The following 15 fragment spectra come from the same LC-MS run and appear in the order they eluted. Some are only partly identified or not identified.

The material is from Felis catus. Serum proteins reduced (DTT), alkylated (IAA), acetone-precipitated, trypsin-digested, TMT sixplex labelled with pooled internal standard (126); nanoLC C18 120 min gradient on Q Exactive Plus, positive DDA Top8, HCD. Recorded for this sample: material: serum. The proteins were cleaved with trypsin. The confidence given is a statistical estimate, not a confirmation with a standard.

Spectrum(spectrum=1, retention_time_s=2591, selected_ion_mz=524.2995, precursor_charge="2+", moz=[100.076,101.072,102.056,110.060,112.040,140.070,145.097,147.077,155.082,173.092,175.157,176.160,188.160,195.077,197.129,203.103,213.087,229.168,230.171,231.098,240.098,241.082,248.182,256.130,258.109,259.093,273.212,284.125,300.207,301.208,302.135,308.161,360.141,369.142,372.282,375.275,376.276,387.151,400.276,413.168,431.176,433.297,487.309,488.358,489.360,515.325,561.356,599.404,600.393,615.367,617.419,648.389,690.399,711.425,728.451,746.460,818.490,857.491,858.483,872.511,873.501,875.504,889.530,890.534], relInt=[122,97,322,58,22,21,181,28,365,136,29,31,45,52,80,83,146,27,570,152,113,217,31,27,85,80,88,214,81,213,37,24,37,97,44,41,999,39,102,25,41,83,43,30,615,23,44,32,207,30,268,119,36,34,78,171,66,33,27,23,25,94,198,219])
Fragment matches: {"376.276": "y1 +K(tmt)", "489.360": "y2 +L", "617.419": "y3 +Q", "746.460": "y4 +E", "875.504": "y5 +E", "173.092": "b2 +AT", "302.135": "b3 +E", "431.176": "b4 +E", "599.404": "y3-H2O", "600.393": "y3-NH3", "728.451": "y4-H2O", "857.491": "y5-H2O", "858.483": "y5-NH3", "155.082": "b2-H2O", "284.125": "b3-H2O", "413.168": "b4-H2O", "145.097": "a2", "203.103": "internal-TE-CO", "213.087": "internal-TE-H2O", "231.098": "internal-TE", "240.098": "internal-EQ-H2O", "241.082": "internal-EE-H2O", "258.109": "internal-EQ", "259.093": "internal-EE", "360.141": "internal-TEE", "369.142": "internal-EEQ-H2O", "387.151": "internal-EEQ", "101.072": "Imm-Q", "102.056": "Imm-E", "230.171": "intact tag"}
Call: ATEEQLK(tmt)
Match probability: 0.99

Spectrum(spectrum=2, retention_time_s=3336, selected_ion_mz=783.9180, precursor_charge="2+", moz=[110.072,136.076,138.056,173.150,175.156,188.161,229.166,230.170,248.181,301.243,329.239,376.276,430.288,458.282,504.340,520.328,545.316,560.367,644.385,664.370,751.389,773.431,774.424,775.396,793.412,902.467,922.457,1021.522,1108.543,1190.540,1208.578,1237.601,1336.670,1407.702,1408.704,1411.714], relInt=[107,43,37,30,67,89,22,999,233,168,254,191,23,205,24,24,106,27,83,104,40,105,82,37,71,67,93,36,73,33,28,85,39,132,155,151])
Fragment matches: {"376.276": "y1 +K(tmt)", "504.340": "y2 +Q", "664.370": "y3 +C(cam)", "793.412": "y4 +E", "922.457": "y5 +E", "1021.522": "y6 +V", "1108.543": "y7 +S", "1237.601": "y8 +E", "329.239": "b1 +(tmt)-V", "458.282": "b2 +E", "545.316": "b3 +S", "644.385": "b4 +V", "773.431": "b5 +E", "902.467": "b6 +E", "775.396": "y4-H2O", "301.243": "a1", "430.288": "a2", "774.424": "parent-H2O²⁺", "230.170": "intact tag"}
Call: (tmt)-VESVEEC(cam)QK(tmt) with an M+1 precursor
Match probability: 0.99

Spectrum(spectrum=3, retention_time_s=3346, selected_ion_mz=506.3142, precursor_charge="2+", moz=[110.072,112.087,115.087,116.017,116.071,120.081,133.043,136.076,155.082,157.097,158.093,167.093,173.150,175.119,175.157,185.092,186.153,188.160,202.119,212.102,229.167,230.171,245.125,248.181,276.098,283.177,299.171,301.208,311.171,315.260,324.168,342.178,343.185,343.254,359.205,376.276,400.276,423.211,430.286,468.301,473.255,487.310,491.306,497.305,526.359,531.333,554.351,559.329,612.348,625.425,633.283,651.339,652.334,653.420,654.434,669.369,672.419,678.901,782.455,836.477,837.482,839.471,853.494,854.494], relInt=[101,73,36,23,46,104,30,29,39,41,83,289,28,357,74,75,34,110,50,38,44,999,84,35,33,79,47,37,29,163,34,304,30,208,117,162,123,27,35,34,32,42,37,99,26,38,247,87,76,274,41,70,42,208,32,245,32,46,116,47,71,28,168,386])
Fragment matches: {"175.119": "y1 +R", "359.205": "y3 +PS", "612.348": "y6 +PGV", "669.369": "y7 +G", "343.254": "b1 +(tmt)-L", "400.276": "b2 +G", "554.351": "b4 +PG", "653.420": "b5 +V", "158.093": "y1-NH3", "245.125": "y2-NH3", "342.178": "y3-NH3", "315.260": "a1", "526.359": "a4", "625.425": "a5", "497.305": "parent-H2O²⁺", "212.102": "internal-GPG", "311.171": "internal-GPGV", "112.087": "Imm-R-NH3", "230.171": "intact tag"}
Call: (tmt)-LGPGVPSR
Match probability: 0.98

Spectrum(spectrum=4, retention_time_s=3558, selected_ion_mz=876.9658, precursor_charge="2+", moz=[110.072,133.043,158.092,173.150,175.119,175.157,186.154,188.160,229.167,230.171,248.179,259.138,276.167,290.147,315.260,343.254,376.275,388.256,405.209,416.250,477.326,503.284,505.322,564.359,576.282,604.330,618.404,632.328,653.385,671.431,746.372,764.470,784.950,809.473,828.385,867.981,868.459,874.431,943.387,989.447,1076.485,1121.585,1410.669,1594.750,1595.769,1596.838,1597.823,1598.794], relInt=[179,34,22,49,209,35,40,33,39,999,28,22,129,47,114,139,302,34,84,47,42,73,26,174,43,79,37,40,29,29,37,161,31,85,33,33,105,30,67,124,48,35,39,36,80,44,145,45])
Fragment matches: {"376.275": "y1 +K(tmt)", "477.326": "y2 +T", "564.359": "y3 +S", "764.470": "y5 +SI", "1121.585": "y8 +NQD", "1410.669": "y10 +C(cam)E", "343.254": "b1 +(tmt)-I", "503.284": "b2 +C(cam)", "632.328": "b3 +E", "746.372": "b4 +N", "874.431": "b5 +Q", "989.447": "b6 +D", "1076.485": "b7 +S", "315.260": "a1", "604.330": "a3", "868.459": "parent-NH3²⁺", "133.043": "Imm-C(cam)", "230.171": "intact tag"}
Call: (tmt)-IC(cam)ENQDSISTK(tmt)
Match probability: 0.99

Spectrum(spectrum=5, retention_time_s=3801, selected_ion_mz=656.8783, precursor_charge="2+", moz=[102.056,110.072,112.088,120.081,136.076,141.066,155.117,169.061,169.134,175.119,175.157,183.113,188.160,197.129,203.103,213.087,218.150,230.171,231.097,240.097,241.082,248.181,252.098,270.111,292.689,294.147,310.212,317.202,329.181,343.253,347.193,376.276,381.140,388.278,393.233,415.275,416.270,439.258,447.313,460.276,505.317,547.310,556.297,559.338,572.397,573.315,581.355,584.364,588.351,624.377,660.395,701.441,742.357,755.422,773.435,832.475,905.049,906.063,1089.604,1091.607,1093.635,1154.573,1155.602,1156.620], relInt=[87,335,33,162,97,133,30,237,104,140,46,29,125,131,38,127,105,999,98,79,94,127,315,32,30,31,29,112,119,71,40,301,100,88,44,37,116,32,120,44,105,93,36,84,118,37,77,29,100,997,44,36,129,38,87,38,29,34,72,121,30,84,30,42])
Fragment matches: {"376.276": "y1 +K(tmt)", "505.317": "y2 +E", "317.202": "b1 +(tmt)-S", "416.270": "b2 +V", "547.310": "b3 +M", "660.395": "b4 +L", "588.351": "y3-CH4SO", "701.441": "y4-CH4SO", "832.475": "y5-CH4SO", "388.278": "a2", "624.377": "parent-CH4SO²⁺", "102.056": "Imm-E", "230.171": "intact tag"}
Call: (tmt)-SVMLM(ox)EK(tmt) with an M+1 precursor
Match probability: 0.85

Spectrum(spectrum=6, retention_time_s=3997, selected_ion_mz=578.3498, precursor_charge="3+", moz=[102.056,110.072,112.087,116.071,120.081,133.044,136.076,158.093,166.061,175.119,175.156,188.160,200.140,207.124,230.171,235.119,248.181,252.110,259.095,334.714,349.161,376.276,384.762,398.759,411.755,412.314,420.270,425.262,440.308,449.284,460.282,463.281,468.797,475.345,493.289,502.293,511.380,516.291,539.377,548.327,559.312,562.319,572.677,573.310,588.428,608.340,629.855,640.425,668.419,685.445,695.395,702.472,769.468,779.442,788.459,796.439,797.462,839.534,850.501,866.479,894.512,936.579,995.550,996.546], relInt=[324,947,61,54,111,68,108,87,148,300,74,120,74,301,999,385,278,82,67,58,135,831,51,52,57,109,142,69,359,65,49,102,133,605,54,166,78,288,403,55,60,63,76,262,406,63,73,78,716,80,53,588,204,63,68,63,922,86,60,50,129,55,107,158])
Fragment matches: {"376.276": "y1 +K(tmt)", "475.345": "y2 +V", "588.428": "y3 +L", "702.472": "y4 +N", "839.534": "y5 +H", "420.270": "y5²⁺", "936.579": "y6 +P", "468.797": "y6²⁺", "440.308": "b2 +(tmt)-PL", "539.377": "b3 +V", "668.419": "b4 +E", "797.462": "b5 +E", "894.512": "b6 +P", "516.291": "b7²⁺ +H", "573.310": "b8²⁺ +N", "629.855": "b9²⁺ +L", "685.445": "y4-NH3", "411.755": "y5-NH3²⁺", "460.282": "y6-NH3²⁺", "695.395": "y10-NH3²⁺", "412.314": "a2", "511.380": "a3", "640.425": "a4", "769.468": "a5", "572.677": "parent-NH3³⁺", "207.124": "internal-PH-CO", "235.119": "internal-PH", "252.110": "internal-HN", "259.095": "internal-EE", "349.161": "internal-PHN", "102.056": "Imm-E", "110.072": "Imm-H", "230.171": "intact tag"}
Call: (tmt)-PLVEEPHNLVK(tmt)
Match probability: 0.99

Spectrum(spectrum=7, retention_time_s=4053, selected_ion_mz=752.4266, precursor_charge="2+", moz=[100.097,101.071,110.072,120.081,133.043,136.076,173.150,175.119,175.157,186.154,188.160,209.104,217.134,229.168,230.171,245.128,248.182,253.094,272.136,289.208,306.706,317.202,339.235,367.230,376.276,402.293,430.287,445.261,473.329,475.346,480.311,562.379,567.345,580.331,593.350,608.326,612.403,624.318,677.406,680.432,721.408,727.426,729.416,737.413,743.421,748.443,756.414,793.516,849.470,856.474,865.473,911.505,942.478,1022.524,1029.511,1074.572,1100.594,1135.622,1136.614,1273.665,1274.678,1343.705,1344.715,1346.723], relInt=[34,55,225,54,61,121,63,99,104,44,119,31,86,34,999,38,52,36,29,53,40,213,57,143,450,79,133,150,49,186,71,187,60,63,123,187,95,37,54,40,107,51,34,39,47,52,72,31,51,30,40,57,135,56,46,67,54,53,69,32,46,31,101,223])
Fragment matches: {"175.119": "y1 +R", "1022.524": "y9", "1135.622": "y10 +L", "367.230": "b1 +(tmt)-H", "480.311": "b2 +L", "567.345": "b3 +S", "680.432": "b4 +L", "793.516": "b5 +L", "272.136": "y2-NH3", "339.235": "a1", "110.072": "Imm-H", "230.171": "intact tag"}
Call: (tmt)-HLSLLTTMSNR with an M+2 precursor
Match probability: 0.80

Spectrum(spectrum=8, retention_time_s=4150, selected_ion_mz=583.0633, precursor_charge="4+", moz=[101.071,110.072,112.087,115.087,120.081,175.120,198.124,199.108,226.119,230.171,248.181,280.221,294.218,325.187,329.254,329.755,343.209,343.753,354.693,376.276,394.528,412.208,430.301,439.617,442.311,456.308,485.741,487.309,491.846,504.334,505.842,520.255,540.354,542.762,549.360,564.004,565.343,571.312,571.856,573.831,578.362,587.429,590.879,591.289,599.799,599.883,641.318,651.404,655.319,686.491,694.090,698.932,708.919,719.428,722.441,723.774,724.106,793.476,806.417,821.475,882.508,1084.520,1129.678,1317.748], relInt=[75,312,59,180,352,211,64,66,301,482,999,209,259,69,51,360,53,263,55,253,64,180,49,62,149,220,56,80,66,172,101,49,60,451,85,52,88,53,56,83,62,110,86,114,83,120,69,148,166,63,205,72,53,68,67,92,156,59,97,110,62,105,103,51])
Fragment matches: {"376.276": "y1 +K(tmt)", "504.334": "y2 +Q", "651.404": "y3 +F", "722.441": "y4 +A", "793.476": "y5 +A", "354.693": "b4²⁺", "412.208": "b5²⁺ +D", "485.741": "b6²⁺ +F", "1084.520": "b7 +N", "542.762": "b7²⁺", "591.289": "b8²⁺ +P", "394.528": "b8³⁺", "655.319": "b9²⁺ +Q", "487.309": "y2-NH3", "325.187": "internal-PQV", "101.071": "Imm-Q", "110.072": "Imm-H", "120.081": "Imm-F", "230.171": "intact tag"}
Call: (tmt)-HFGHDFNPQVQAAFQK(tmt)
Match probability: 0.99

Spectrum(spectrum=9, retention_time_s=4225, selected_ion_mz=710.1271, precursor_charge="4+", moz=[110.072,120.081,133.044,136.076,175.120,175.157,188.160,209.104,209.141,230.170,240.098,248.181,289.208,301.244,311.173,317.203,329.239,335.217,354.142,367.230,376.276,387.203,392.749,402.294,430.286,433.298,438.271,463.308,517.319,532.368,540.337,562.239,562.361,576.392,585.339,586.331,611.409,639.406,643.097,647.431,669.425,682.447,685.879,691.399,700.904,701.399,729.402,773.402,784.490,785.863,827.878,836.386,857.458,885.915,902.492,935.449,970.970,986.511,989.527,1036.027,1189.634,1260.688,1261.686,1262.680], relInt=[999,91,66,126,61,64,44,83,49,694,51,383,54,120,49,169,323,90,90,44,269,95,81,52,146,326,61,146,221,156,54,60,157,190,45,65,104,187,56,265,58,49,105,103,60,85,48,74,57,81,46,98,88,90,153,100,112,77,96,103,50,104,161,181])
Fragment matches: {"376.276": "y1 +K(tmt)", "463.308": "y2 +S", "576.392": "y3 +L", "647.431": "y4 +A", "784.490": "y5 +H", "392.749": "y5²⁺", "785.863": "b13²⁺", "836.386": "b14²⁺ +T", "885.915": "b15²⁺ +V", "935.449": "b16²⁺ +V", "970.970": "b17²⁺ +A", "387.203": "b5-H2O²⁺", "110.072": "Imm-H", "120.081": "Imm-F", "230.170": "intact tag"}
Call: (tmt)-QQN(-nh3)AHGGFSSTQDTVVALHALSK(tmt)
Match probability: 0.15
Runners-up: (tmt)-Q(-nh3)QNAHGGFSSTQDTVVALHALSK(tmt) (confidence 0.10); (tmt)-QQ(-nh3)NAHGGFSSTQDTVVALHALSK(tmt) (confidence 0.10); (tmt)-QQNAHGGFSSTQ(-nh3)DTVVALHALSK(tmt) (confidence 0.05)
The doubt is over which residue is modified.

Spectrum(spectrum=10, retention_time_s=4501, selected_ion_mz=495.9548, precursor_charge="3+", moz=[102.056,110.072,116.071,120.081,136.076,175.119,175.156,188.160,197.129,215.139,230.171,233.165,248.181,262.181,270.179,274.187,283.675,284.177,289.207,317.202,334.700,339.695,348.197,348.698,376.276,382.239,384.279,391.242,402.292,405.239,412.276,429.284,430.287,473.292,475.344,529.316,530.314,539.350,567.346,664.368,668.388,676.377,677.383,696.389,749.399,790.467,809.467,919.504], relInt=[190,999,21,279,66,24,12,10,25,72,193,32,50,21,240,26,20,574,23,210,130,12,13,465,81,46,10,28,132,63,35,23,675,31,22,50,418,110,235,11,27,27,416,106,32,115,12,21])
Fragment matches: {"376.276": "y1 +K(tmt)", "473.292": "y2 +D(-h2o)", "530.314": "y3 +G", "677.383": "y4 +F", "790.467": "y5 +L", "919.504": "y6 +E", "317.202": "b1 +(tmt)-S", "430.287": "b2 +L", "567.346": "b3 +H", "284.177": "b3²⁺", "696.389": "b4 +E", "348.698": "b4²⁺", "809.467": "b5 +L", "405.239": "b5²⁺", "412.276": "b2-H2O", "339.695": "b4-H2O²⁺", "289.207": "a1", "402.292": "a2", "539.350": "a3", "102.056": "Imm-E", "110.072": "Imm-H", "120.081": "Imm-F", "230.171": "intact tag"}
Call: (tmt)-SLHELFGD(-h2o)K(tmt)
Match probability: 0.90

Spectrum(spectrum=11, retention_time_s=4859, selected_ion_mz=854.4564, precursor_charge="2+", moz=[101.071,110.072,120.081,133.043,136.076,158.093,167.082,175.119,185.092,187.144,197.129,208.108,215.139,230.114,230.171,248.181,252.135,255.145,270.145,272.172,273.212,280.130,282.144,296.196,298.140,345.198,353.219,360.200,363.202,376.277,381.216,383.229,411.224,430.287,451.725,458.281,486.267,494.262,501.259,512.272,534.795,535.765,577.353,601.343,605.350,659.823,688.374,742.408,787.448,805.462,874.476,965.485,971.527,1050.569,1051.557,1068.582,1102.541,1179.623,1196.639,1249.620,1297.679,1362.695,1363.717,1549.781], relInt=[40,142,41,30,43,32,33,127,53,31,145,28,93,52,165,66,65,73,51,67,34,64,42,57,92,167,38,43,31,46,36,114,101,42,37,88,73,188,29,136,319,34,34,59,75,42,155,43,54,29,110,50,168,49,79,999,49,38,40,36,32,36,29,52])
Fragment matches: {"175.119": "y1 +R", "272.172": "y2 +P", "805.462": "y7", "965.485": "y8 +C(cam)", "1102.541": "y9 +H", "1249.620": "y10 +F", "1362.695": "y11 +L", "345.198": "b1 +(tmt)-D", "458.281": "b2 +L", "605.350": "b3 +F", "742.408": "b4 +H", "501.259": "b6²⁺ +C(cam)V", "158.093": "y1-NH3", "255.145": "y2-NH3", "601.343": "y5-H2O", "688.374": "y6-H2O", "787.448": "y7-H2O", "535.765": "b7-H2O²⁺", "659.823": "b9-H2O²⁺", "430.287": "a2", "577.353": "a3", "110.072": "Imm-H", "120.081": "Imm-F", "133.043": "Imm-C(cam)", "230.171": "intact tag"}
Call: (tmt)-DLFHC(cam)VSFTVPR with an M+1 precursor
Match probability: 0.99

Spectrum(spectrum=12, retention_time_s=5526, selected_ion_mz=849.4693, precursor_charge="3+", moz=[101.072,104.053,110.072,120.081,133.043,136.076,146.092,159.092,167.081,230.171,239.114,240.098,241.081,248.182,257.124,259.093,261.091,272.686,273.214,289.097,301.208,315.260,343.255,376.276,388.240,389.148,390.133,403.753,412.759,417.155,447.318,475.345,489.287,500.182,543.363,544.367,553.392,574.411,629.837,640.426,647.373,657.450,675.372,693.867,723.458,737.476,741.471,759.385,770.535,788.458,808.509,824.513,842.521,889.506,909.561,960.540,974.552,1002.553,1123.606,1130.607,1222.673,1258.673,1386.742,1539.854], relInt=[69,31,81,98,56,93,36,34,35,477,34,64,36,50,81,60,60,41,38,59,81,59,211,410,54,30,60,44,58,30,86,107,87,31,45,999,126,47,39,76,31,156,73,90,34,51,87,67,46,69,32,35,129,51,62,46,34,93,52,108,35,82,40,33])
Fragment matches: {"376.276": "y1 +K(tmt)", "447.318": "y2 +A", "544.367": "y3 +P", "272.686": "y3²⁺", "657.450": "y4 +L", "770.535": "y5 +L", "343.255": "b1 +(tmt)-L", "553.392": "b3 +PL", "640.426": "b4 +S", "741.471": "b5 +T", "842.521": "b6 +T", "1002.553": "b7 +C(cam)", "1130.607": "b8 +Q", "1258.673": "b9 +Q", "723.458": "b5-H2O", "824.513": "b6-H2O", "315.260": "a1", "974.552": "a7", "241.081": "internal-EE-H2O", "257.124": "internal-QQ", "259.093": "internal-EE", "261.091": "internal-ME", "289.097": "internal-C(cam)Q", "389.148": "internal-QME", "390.133": "internal-MEE", "417.155": "internal-C(cam)QQ", "101.072": "Imm-Q", "104.053": "Imm-M", "133.043": "Imm-C(cam)", "230.171": "intact tag"}
Call: (tmt)-LPLSTTC(cam)QQQMEELLPAK(tmt) with an M+1 precursor
Match probability: 0.99

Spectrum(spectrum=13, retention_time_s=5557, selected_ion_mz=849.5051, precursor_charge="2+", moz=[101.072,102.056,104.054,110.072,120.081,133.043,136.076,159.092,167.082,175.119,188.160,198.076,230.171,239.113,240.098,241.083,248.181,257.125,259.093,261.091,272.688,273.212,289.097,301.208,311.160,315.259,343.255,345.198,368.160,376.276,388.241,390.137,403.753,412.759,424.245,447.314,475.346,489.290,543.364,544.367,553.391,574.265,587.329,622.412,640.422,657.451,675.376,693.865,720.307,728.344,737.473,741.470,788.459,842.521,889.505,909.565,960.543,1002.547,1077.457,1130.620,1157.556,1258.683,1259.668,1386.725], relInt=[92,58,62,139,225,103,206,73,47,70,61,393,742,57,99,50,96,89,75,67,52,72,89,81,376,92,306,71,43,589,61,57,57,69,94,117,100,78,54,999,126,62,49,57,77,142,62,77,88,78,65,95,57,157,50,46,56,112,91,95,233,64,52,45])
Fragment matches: {"376.276": "y1 +K(tmt)", "475.346": "y2 +V", "737.473": "y4 +YV", "909.565": "y6 +TA", "301.208": "b1 +(tmt)-A", "388.241": "b2 +S", "489.290": "b3 +T", "675.376": "b4 +W", "788.459": "b5 +L", "889.505": "b6 +T", "960.543": "b7 +A", "273.212": "a1", "136.076": "Imm-Y", "159.092": "Imm-W", "230.171": "intact tag"}
Call: (tmt)-ASTWLTAYVVK(tmt) with an M+1 precursor
Match probability: 0.99

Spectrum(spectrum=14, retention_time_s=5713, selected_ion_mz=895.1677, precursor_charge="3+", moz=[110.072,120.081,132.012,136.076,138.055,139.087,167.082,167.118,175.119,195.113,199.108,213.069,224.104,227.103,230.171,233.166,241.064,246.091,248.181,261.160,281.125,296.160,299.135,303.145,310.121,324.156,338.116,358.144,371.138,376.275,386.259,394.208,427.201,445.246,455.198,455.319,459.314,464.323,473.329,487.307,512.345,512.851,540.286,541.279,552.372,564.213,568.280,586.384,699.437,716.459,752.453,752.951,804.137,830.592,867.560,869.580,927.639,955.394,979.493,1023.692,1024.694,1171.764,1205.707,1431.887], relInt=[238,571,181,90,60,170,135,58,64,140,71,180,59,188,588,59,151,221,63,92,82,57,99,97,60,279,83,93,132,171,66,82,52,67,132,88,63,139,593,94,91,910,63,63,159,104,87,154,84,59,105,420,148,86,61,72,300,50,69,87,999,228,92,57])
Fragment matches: {"376.275": "y1 +K(tmt)", "473.329": "y2 +P", "830.592": "y3 +K(tmt)", "927.639": "y4 +P", "464.323": "y4²⁺", "1024.694": "y5 +P", "512.851": "y5²⁺", "1171.764": "y6 +F", "586.384": "y6²⁺", "716.459": "y8²⁺ +FI", "955.394": "b9", "455.319": "y2-H2O", "167.118": "internal-PP-CO", "195.113": "internal-PP", "199.108": "internal-PE-CO", "227.103": "internal-PE", "233.166": "internal-IF-CO", "261.160": "internal-IF", "299.135": "internal-GGPS", "324.156": "internal-PPE", "445.246": "internal-PSIF", "552.372": "internal-PPK(tmt)", "699.437": "internal-FPPK(tmt)", "120.081": "Imm-F", "230.171": "intact tag"}
Call: C(cam)PPPEM(ox)LGGPSIFIFPPK(tmt)PK(tmt)
Match probability: 0.75
Runners-up: C(cam)P(ox)PPEMLGGPSIFIFPPK(tmt)PK(tmt) (confidence 0.05)
The doubt is over which residue is modified.

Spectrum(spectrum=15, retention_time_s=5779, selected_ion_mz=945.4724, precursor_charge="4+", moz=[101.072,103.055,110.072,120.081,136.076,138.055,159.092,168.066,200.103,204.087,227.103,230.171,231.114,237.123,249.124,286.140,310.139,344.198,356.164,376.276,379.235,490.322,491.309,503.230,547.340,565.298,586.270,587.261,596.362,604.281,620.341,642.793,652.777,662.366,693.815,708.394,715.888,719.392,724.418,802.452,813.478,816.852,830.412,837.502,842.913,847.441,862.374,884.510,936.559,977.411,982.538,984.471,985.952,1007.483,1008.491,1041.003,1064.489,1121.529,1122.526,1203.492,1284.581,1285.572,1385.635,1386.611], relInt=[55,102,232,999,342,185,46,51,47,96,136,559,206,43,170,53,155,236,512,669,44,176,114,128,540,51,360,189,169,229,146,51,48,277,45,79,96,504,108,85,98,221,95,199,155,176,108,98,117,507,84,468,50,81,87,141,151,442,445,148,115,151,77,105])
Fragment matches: {"376.276": "y1 +K(tmt)", "596.362": "y3 +GY", "724.418": "y4 +Q", "837.502": "y5 +L", "936.559": "y6 +V", "708.394": "y10²⁺", "847.441": "y12²⁺ +DY", "565.298": "y12³⁺", "862.374": "b5", "977.411": "b6 +D", "1203.492": "b8 +PE", "286.140": "internal-AVD", "101.072": "Imm-Q", "110.072": "Imm-H", "136.076": "Imm-Y", "230.171": "intact tag"}
Call: (tmt)-ELDC(cam)DDPETEQAALVAVDYIN(deam)NHVLQGYK(tmt)
Match probability: 0.45
Runners-up: (tmt)-ELDC(cam)DDPETEQAALVAVDYINN(deam)HVLQGYK(tmt) (confidence 0.40)
The doubt is over which residue is modified.